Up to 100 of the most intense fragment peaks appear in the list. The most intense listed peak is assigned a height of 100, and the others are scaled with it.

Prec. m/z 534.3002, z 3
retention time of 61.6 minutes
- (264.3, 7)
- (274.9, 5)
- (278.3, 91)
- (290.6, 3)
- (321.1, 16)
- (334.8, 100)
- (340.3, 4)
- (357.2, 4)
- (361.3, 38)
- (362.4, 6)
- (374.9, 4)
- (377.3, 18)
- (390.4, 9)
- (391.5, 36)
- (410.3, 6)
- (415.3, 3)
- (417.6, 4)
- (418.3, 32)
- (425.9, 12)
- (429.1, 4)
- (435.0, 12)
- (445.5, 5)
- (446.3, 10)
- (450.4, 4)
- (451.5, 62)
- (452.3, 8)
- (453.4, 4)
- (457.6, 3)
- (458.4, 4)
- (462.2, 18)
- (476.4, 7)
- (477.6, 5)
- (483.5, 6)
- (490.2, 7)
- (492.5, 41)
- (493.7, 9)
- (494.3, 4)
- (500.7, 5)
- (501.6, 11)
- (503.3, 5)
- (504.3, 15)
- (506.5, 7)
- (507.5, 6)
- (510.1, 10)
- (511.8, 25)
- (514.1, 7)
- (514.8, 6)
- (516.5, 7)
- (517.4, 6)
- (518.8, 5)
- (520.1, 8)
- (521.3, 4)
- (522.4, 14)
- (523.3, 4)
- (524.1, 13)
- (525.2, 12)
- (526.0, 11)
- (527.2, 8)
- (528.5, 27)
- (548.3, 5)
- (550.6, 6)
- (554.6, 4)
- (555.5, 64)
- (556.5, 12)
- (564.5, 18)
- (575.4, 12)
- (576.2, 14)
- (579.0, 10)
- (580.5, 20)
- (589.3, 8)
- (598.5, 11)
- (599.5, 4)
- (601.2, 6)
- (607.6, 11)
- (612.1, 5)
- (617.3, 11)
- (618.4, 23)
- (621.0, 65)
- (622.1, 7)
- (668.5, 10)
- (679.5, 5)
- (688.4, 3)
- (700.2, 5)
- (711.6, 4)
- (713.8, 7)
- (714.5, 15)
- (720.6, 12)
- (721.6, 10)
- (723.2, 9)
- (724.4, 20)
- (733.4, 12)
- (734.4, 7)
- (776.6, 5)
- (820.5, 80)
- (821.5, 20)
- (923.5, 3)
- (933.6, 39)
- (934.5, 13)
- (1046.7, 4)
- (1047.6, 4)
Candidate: [+304.2071]-IHLLSDQEWR
Conf.: 0.99
Other candidates: -
Modified residues: a TMTpro tag on the N-terminus; Chemical formula: C66[13C]7H114N18[15N]2O20; Mass error: +5.9 ppm; Explained intensity: 53%; Bonds covered: 7 of 9; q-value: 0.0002; Species: Homo sapiens; Measured neutral mass: 1599.879 Da; Order not fixed by the main ion series: Q7-E8, W9-R10
Peak labels: 334.8 (b3²⁺); 278.3 (b2²⁺); 820.5 (y6); 621.0 (b8²⁺); 555.5 (b2); 492.5 (b6²⁺); 933.6 (y7); 361.3 (y2); 391.5 (b4²⁺); 418.3 (b1); 528.5 (parent-H2O³⁺); 618.4 (y4); 821.5 (y6 iso1); 934.5 (y7 iso1); 524.1 (y8²⁺); 733.4 (y5); 425.9 (b5-H2O²⁺); 435.0 (b5²⁺); 668.5 (b3); 390.4 (a1); 734.4 (y5 iso1); 362.4 (y2 iso1); 1046.7 (y8)

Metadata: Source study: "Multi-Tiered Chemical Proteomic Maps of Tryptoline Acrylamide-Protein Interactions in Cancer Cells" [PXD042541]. Organism: Homo sapiens. The study maps protein targets of stereochemically defined, alkyne-tagged tryptoline acrylamide electrophiles (stereoprobes) in human cancer cells. It combines protein-directed and cysteine-directed activity-based protein profiling of compound-treated cells. Each run appears to combine several compound treatments in one multiplexed sample. Conditions of this sample: strain: Ramos; material: cells. The proteins underwent trypsin digestion. The fragmentation method was CID. Fragment m/z values are accurate only to about 0.5.